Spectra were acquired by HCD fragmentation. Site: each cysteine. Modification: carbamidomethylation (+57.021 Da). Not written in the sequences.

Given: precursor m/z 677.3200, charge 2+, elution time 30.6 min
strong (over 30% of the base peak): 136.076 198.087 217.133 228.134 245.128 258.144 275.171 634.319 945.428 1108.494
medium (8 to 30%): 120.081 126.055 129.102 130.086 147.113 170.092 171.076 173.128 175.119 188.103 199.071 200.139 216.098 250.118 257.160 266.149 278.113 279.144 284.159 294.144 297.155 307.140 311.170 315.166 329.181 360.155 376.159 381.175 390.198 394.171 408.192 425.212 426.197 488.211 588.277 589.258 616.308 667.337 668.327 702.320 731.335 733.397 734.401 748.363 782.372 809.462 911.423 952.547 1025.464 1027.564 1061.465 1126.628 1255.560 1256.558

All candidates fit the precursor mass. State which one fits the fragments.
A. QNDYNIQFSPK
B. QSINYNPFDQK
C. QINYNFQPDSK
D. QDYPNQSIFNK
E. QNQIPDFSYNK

Option B.

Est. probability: 0.90
Peak identities:
120.08 immonium F
129.10 y1-H2O
130.09 y1-NH3
136.08 immonium Y
147.11 y1
188.10 a2
198.09 b2-H2O
199.07 b2-NH3
200.14 internal-IN-CO
216.10 b2
217.13 internal-PF-CO
228.13 internal-IN
245.13 internal-PF
250.12 internal-NY-CO
257.16 y2-H2O
258.14 y2-NH3
275.17 y2
278.11 internal-NY
297.16 internal-SIN-H2O
311.17 b3-H2O
315.17 internal-SIN
329.18 b3
360.16 internal-PFD
390.20 y3
425.21 b4-H2O
426.20 b4-NH3
488.21 internal-PFDQ
588.28 b5-H2O
589.26 b5-NH3
616.31 y5-H2O
634.32 y5
702.32 b6-H2O
731.34 y6-NH3
748.36 y6
911.42 y7
1025.46 y8
1061.47 b9-H2O